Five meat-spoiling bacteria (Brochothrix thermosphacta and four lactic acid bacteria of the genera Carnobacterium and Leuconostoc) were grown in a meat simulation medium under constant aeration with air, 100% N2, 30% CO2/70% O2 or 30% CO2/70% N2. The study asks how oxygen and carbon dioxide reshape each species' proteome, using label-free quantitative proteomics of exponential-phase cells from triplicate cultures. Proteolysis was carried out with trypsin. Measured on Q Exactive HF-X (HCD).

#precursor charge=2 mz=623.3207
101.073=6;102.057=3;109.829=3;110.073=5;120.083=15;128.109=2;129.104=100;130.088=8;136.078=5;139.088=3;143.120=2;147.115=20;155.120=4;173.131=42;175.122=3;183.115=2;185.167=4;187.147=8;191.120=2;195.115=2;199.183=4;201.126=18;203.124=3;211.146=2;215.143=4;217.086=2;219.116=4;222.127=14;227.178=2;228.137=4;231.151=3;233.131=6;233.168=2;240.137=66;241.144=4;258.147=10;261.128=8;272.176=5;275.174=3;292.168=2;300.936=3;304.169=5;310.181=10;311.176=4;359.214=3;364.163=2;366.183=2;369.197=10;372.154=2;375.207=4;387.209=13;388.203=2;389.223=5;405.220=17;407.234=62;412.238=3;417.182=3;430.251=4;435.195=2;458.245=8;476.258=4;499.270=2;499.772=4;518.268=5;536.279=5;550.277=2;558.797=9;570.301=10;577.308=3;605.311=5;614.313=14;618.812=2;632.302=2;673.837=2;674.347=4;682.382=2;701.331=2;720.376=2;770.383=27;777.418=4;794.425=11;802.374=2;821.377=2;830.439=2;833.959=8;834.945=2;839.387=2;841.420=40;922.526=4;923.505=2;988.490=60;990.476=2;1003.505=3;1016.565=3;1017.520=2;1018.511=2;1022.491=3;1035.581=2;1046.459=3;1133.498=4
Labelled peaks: 147.115 y1 +K; 310.181 y2 +Y; 407.234 y3 +P; 536.279 y4 +E; 770.383 y6 +FS; 841.420 y7 +A; 988.490 y8 +F; 558.797 y9^2 +K; 258.147 b2 +EK; 405.220 b3 +F; 476.258 b4 +A; 129.104 y1-18; 130.088 y1-17; 292.168 y2-18; 389.223 y3-18; 518.268 y4-18; 240.137 b2-18; 387.209 b3-18; 458.245 b4-18; 605.311 b5-18; 102.057 a1; 614.313 prec-18^2; 191.120 internal FA-28; 217.086 internal SE; 219.116 internal FA; 233.131 internal PY-28; 261.128 internal PY; 435.195 internal AFSE; 120.083 immonium F; 136.078 immonium Y
First choice: EKFAFSEPYK
Conf.: very strong, 99%
Close rivals: n/a
Mods: none
Chemical formula: C60H84N12O17
Calculated monoisotopic mass: 1244.6077 Da
Error: +15.3 ppm
Matched intensity: 64%
Backbone bonds with an ion: 8 of 9
From protein: Transporter substrate-binding domain-containing protein (RAK27_02715, A0AAW9K2A5)
Residues: 124-133
Protein's organism: Carnobacterium maltaromaticum
Order not fixed by the main ion series: F5-S6